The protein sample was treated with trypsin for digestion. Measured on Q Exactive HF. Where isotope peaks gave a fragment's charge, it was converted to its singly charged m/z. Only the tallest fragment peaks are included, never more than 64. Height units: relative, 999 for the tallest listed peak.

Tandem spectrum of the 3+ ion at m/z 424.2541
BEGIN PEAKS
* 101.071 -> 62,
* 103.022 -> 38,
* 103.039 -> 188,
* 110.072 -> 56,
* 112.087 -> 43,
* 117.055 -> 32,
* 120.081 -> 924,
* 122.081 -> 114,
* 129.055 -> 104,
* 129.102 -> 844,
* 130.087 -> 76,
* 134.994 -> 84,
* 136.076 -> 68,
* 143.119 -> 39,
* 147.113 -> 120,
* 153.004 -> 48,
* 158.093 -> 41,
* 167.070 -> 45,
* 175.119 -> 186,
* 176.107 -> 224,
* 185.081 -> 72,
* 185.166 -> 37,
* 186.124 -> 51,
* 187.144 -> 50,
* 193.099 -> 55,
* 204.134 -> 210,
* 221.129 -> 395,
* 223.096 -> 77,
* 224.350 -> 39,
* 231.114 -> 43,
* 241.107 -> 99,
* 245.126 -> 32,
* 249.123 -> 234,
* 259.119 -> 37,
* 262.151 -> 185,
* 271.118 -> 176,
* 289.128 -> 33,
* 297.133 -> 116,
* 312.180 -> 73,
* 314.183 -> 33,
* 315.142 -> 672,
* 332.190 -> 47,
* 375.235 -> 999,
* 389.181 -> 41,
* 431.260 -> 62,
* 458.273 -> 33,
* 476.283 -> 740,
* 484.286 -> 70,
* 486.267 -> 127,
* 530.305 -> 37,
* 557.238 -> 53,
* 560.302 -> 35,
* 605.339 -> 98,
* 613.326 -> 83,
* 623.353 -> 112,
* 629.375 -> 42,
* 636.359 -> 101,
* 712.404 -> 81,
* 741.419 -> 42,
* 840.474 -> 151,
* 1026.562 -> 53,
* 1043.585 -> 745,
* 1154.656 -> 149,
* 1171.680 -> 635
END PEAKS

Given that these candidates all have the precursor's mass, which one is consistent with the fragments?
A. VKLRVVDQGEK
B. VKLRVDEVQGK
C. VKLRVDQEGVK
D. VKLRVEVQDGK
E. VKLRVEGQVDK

Answer: B, VKLRVDEVQGK. Ion matches (b and y): 3 for A, 7 for B, 4 for C, 4 for D and 3 for E.

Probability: 99%
Assigned peaks: 101.071 -> Imm-Q, 112.087 -> Imm-R-NH3, 129.102 -> y1-H2O, 130.087 -> y1-NH3, 147.113 -> y1, 186.124 -> y2-H2O, 204.134 -> y2, 314.183 -> y3-H2O, 332.190 -> y3, 431.260 -> y4, 484.286 -> internal-LRVD, 560.302 -> y5, 1026.562 -> y9-NH3, 1043.585 -> y9, 1154.656 -> y10-NH3, 1171.680 -> y10